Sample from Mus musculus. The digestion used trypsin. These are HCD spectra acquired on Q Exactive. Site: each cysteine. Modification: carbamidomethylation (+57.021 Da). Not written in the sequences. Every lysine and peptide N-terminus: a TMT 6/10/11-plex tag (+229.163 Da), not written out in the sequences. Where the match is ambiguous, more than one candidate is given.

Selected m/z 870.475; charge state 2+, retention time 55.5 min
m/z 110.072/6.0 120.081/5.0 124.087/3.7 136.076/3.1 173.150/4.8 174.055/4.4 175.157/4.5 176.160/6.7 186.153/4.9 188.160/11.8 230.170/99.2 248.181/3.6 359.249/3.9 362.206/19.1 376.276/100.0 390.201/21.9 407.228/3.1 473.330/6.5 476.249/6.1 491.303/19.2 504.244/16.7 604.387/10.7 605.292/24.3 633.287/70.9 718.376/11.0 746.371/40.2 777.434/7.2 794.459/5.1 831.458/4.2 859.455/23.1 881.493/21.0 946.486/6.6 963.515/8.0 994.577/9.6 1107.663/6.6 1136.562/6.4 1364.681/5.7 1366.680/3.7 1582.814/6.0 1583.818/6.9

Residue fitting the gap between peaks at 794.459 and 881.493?
A residue mass of 87.032, that of serine (S), matches the observed gap of 87.034.

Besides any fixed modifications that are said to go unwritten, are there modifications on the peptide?
Yes, this peptide carries oxidation to kynurenine on W7.

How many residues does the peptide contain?
10 residues.

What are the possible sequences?
CNEIISW(kyn)LDK
Estimated probability: 0.90

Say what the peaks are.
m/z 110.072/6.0[n/a] 120.081/5.0[n/a] 124.087/3.7[n/a] 136.076/3.1[n/a] 173.150/4.8[n/a] 174.055/4.4[n/a] 175.157/4.5[n/a] 176.160/6.7[n/a] 186.153/4.9[n/a] 188.160/11.8[n/a] 230.170/99.2[intact tag] 248.181/3.6[n/a] 359.249/3.9[y1-NH3] 362.206/19.1[a1] 376.276/100.0[y1] 390.201/21.9[b1] 407.228/3.1[n/a] 473.330/6.5[n/a] 476.249/6.1[a2] 491.303/19.2[y2] 504.244/16.7[b2] 604.387/10.7[y3] 605.292/24.3[a3] 633.287/70.9[b3] 718.376/11.0[a4] 746.371/40.2[b4] 777.434/7.2[y4-NH3] 794.459/5.1[y4] 831.458/4.2[a5] 859.455/23.1[b5] 881.493/21.0[y5] 946.486/6.6[b6] 963.515/8.0[n/a] 994.577/9.6[y6] 1107.663/6.6[y7] 1136.562/6.4[b7] 1364.681/5.7[b9] 1366.680/3.7[n/a] 1582.814/6.0[n/a] 1583.818/6.9[n/a]